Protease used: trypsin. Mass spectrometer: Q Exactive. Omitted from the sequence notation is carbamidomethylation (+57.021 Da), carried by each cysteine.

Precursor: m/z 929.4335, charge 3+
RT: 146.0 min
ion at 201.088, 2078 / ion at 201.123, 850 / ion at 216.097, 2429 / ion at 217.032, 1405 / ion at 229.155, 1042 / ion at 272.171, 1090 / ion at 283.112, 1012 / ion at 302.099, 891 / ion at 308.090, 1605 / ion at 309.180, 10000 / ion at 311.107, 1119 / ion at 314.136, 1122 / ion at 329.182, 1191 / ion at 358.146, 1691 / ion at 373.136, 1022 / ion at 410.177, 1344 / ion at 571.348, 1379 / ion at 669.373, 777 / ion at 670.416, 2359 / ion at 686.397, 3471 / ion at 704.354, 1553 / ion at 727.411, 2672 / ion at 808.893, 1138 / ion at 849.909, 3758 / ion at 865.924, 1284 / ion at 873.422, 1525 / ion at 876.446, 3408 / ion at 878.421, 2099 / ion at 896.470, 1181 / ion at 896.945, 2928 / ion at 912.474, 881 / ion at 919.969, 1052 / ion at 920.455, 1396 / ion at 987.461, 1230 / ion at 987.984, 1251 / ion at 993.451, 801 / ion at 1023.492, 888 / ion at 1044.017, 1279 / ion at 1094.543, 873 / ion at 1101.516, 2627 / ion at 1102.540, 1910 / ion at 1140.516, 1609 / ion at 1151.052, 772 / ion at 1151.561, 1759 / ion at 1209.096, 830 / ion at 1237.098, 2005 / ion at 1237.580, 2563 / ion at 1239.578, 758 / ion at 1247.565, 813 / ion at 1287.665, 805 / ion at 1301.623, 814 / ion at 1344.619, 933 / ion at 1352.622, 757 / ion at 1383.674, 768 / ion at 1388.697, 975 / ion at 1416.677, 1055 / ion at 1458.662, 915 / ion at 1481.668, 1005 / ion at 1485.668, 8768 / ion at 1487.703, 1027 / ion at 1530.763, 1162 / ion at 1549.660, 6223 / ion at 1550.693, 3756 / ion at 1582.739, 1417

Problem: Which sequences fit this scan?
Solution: [Acetyl]-AAEGDVDLDLEAEENCTGKPTEKPR, probability 99%

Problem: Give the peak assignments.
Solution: 272.171 y2, 314.136 b3, 727.411 y6, 808.893 y14²⁺, 873.422 y15²⁺, 987.461 y17²⁺, 1044.017 y18²⁺, 1101.516 y19²⁺, 1151.052 y20²⁺, 1151.561 y20²⁺ M+1, 1237.098 y22²⁺, 1287.665 y11, 1301.623 y23²⁺, 1416.677 y12